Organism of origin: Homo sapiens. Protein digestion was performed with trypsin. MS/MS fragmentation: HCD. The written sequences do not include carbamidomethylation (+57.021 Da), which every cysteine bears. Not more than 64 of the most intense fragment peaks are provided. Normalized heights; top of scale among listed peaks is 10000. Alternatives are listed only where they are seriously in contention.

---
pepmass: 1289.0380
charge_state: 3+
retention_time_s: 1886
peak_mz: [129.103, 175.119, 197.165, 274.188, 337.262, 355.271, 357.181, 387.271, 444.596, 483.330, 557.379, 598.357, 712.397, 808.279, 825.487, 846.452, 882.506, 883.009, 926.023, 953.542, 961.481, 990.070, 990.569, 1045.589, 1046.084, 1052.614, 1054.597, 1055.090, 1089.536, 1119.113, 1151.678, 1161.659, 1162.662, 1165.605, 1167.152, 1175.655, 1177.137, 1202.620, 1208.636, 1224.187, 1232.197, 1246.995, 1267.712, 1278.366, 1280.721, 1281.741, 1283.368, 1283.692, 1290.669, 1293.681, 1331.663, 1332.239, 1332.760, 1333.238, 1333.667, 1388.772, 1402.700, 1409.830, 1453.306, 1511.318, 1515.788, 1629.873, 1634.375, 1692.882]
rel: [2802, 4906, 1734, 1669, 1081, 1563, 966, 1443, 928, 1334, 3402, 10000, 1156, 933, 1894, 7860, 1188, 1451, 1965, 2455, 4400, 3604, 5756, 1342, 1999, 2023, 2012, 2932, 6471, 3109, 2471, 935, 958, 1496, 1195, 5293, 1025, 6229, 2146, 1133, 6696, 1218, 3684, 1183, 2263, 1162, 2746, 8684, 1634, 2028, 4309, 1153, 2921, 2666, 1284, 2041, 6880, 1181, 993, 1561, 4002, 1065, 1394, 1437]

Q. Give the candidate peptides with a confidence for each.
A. KILQDGGLQVVEKQNLSKEELIAELQDCEGLIVR
Chance of being right: 99%

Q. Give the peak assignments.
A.
175.12,y_1
274.19,y_2
337.26,b_3-H2O
355.27,b_3
357.18,LQD internal
387.27,y_3
483.33,b_4
557.38,y_5
598.36,b_5
712.40,b_7
825.49,b_8
846.45,y_7
882.51,b_16++
883.01,b_16++ 13C
926.02,b_17++
953.54,b_9
961.48,y_8
990.07,b_18++
990.57,b_18++ 13C
1045.59,b_19-H2O++
1046.08,b_19-NH3++
1052.61,b_10
1054.60,b_19++
1055.09,b_19++ 13C
1089.54,y_9
1119.11,b_20++
1151.68,b_11
1167.15,b_21-NH3++
1175.66,b_21++
1202.62,y_10
1208.64,y_32+++
1232.20,b_22++
1267.71,b_23++
1280.72,b_12
1283.37,precursor-NH3+++
1283.69,precursor-NH3+++ 13C
1331.66,y_11
1332.24,b_24++
1388.77,b_25++
1402.70,y_12
1515.79,y_13
1634.38,y_29++